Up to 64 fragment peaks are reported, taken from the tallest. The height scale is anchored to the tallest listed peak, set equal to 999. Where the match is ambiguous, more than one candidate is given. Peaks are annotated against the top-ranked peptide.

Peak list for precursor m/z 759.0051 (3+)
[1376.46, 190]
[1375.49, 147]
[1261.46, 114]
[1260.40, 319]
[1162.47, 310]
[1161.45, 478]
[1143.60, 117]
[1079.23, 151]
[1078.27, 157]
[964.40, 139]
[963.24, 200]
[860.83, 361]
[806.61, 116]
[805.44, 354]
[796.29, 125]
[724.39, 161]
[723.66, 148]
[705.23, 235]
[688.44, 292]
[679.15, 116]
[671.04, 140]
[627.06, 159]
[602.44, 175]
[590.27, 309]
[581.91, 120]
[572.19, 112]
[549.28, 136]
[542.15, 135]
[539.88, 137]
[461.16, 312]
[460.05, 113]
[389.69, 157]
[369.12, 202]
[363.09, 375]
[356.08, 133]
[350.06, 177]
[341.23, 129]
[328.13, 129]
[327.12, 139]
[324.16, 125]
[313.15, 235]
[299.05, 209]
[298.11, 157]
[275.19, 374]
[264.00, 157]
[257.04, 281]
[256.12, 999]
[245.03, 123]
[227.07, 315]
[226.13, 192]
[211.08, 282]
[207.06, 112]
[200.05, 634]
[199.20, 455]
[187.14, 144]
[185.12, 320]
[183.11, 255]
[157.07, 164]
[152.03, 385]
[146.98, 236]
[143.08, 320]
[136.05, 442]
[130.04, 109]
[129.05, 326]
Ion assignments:
mz,ion
146.98,y(1) +K
275.19,y(2) +K
461.16,y(4) +AD
590.27,y(5) +E
705.23,y(6) +D
1078.27,y(9) +DEE
539.88,y(9)++
143.08,b(2) +AA
256.12,b(3) +L
369.12,b(4) +L
185.12,b(4)++
129.05,y(1)-H2O
572.19,y(5)-H2O
1161.45,y(10)-H3PO4
688.44,y(12)-H3PO4++
805.44,y(14)-H3PO4++
341.23,a(4)
136.05,immonium Y
1162.47,y(10)-H3PO4 13C
Best hit: AALLAQYADVT[Phospho]DEEDEADKK (very high, 99%)
Monoisotopic mass: 2273.9941 Da
Mass error: -0.3 ppm
Protein: Coiled-coil domain-containing protein 43 (Ccdc43, Q9CR29)
Location: 127-146
Protein's organism: Mus musculus
Neutral mass: 2273.993 Da

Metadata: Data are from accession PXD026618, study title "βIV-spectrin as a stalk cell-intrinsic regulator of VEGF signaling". The sample was obtained from Mus musculus. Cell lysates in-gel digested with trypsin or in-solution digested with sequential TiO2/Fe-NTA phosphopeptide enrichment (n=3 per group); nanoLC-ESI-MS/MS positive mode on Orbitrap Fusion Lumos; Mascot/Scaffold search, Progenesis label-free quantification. Recorded for this sample: material: endothelial cells; extract: phosphopeptide enrichment, TiO2. Instrument for these spectra: Orbitrap Fusion Lumos. Fragment tolerance: 0.5 m/z.